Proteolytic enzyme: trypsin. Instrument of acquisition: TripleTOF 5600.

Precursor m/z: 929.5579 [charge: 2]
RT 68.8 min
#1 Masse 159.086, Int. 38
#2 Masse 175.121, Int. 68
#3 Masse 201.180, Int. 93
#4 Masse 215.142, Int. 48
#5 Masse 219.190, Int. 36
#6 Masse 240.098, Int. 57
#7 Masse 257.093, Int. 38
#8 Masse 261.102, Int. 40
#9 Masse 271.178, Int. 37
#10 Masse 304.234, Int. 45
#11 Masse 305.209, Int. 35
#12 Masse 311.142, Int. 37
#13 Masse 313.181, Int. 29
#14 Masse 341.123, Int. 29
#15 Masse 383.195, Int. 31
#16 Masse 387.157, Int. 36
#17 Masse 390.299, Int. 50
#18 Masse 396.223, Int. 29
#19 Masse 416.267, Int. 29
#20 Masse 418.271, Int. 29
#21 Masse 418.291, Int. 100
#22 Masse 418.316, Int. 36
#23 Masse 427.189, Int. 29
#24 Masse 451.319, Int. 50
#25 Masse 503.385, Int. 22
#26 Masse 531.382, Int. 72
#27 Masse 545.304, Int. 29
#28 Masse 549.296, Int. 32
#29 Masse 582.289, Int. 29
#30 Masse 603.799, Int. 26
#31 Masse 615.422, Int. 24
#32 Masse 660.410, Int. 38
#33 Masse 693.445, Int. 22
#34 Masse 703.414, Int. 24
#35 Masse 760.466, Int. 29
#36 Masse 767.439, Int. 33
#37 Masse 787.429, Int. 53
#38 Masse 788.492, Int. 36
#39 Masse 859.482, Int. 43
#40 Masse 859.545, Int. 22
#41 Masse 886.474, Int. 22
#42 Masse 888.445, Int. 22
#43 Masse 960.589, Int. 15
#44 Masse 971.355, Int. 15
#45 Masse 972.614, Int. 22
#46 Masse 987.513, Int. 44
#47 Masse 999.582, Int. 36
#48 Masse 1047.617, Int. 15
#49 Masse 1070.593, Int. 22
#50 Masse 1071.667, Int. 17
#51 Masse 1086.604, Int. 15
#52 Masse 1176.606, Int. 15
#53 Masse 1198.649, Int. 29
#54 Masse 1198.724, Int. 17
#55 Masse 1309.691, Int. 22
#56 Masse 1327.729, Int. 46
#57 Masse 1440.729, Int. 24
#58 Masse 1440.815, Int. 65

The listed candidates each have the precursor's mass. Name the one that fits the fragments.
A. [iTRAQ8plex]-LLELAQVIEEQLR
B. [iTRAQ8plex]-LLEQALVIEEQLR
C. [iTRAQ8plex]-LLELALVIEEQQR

B

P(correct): 99%
Fragment annotation:
418.291 → b1+
531.382 → b2+
175.121 → y1+
1440.815 → y12+
787.429 → y6+
390.299 → a1+
1327.729 → y11+
660.410 → b3+
271.178 → y2-NH3+
788.492 → b4+
999.582 → y8+
416.267 → y3+
545.304 → y4+
503.385 → a2+
972.614 → b6+
1309.691 → y11-H2O+
1071.667 → b7+